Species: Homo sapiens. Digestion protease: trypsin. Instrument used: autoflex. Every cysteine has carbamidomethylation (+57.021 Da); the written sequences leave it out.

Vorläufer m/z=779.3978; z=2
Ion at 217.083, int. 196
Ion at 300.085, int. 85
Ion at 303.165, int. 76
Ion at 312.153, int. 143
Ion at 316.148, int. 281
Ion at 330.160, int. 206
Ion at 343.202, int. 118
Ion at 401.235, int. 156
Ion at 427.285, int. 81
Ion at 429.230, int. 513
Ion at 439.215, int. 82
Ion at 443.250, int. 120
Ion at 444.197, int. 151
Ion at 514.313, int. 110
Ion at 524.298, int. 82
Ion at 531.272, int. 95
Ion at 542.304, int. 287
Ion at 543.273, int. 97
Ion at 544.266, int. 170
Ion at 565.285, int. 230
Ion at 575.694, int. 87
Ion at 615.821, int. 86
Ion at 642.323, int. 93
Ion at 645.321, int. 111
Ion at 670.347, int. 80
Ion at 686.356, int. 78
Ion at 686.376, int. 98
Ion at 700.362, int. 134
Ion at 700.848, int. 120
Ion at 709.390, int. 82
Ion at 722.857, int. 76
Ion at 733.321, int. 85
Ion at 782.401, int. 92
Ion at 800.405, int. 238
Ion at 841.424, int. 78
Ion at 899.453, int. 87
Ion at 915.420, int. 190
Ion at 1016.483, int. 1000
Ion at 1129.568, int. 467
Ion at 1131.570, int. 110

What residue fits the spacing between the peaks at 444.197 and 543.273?
The residue matching the gap of 99.076 is valine (V), residue mass 99.068.

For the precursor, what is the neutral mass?
Neutral mass: 1556.781 Da; formula: (m/z − 1.00728) × 2.

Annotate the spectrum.
  217.08 internal SE
  312.15 b3-H2O
  316.15 internal SEV
  330.16 b3
  401.24 a4
  429.23 b4
  443.25 internal EVIT
  444.20 y3
  524.30 b5-H2O
  543.27 y4
  565.29 y10^2+
  670.35 y12-H2O^2+
  722.86 y13^2+
  782.40 y7-H2O
  800.41 y7
  841.42 b8-H2O
  915.42 y8
  1016.48 y9
  1129.57 y10

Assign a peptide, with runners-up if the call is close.
LSEVITDTGVVCHK (high)

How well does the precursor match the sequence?
Error in ppm: -3.7 (calculated m/z 779.4007).

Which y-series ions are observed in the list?
y3, y4, y7, y8, y9, y10 and y13.